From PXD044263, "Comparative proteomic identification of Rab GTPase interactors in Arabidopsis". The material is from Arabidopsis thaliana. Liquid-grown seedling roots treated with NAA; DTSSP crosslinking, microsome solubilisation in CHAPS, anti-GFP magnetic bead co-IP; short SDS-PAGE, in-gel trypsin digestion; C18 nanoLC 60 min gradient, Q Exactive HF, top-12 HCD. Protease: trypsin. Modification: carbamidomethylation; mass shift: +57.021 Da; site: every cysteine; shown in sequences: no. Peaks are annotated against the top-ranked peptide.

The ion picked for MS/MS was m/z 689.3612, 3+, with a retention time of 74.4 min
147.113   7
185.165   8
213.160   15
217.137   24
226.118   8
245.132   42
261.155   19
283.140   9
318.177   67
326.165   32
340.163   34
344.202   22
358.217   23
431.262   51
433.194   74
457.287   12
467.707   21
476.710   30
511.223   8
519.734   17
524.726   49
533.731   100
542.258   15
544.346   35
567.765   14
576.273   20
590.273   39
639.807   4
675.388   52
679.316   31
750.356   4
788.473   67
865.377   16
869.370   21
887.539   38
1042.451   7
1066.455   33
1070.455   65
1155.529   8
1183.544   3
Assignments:
147.113 → y(1)+
185.165 → internal IV-CO
213.160 → internal IV
217.137 → internal IM-CO
245.132 → internal IM
261.155 → y(2)+
318.177 → y(3)+
340.163 → b(5)++
344.202 → internal VIM
358.217 → internal IML
431.262 → y(4)+
433.194 → b(7)++
457.287 → internal IVIM
467.707 → b(8)-H2O++
476.710 → b(8)++
524.726 → b(9)-H2O++
533.731 → b(9)++
542.258 → b(4)+
544.346 → y(5)+
590.273 → b(10)++
639.807 → b(11)++
675.388 → y(6)+
679.316 → b(5)+
750.356 → b(6)+
788.473 → y(7)+
865.377 → b(7)+
887.539 → y(8)+
1066.455 → b(9)+
Top candidate: [Formyl]-ELRDHADSNIVIMLIGNK
Confidence: 0.65
Close rivals: none